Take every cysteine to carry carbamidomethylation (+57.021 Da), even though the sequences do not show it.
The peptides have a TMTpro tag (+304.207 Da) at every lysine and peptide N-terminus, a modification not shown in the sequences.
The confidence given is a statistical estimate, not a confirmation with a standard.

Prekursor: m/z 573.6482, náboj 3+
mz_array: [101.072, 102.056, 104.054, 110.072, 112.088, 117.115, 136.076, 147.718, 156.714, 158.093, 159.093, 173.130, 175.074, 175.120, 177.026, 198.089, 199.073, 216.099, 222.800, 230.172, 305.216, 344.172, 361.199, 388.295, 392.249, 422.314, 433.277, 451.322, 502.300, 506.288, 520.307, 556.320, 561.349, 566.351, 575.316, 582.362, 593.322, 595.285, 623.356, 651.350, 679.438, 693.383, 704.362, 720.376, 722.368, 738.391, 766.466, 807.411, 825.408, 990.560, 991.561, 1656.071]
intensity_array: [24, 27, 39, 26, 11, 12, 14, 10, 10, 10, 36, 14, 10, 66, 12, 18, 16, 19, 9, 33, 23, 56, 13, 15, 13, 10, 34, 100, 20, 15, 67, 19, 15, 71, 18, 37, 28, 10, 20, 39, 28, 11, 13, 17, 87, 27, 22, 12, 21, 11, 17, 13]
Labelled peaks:
  101.072 imm Q
  104.054 imm M
  305.216 cleaved tag
  433.277 b1
  451.322 y1
  502.300 b2-H2O
  520.307 b2
  566.351 y2
  623.356 a3
  651.350 b3
  679.438 y3
  720.376 b4-H2O
  738.391 b4
  766.466 y4
  807.411 b5-H2O
  825.408 b5
Interpretation: QSMSSQSLDK [0.99]
Modifications: only the fixed ones; Elemental formula: C59[13C]14H125N15[15N]4O25S; Calculated mass: 1717.9166 Da; Error: +3.6 ppm; Backbone bonds with an ion: 9 of 9; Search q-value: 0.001; From protein: Amyloid-beta A4 precursor protein-binding family A member 1 (Apba1, B2RUJ5); Protein's organism: Mus musculus; Observed mass: 1717.923 Da; Order taken from the database: none

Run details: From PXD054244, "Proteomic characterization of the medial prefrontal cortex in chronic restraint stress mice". The sample is from Mus musculus. The digestion used trypsin. Measured on Orbitrap Fusion Lumos.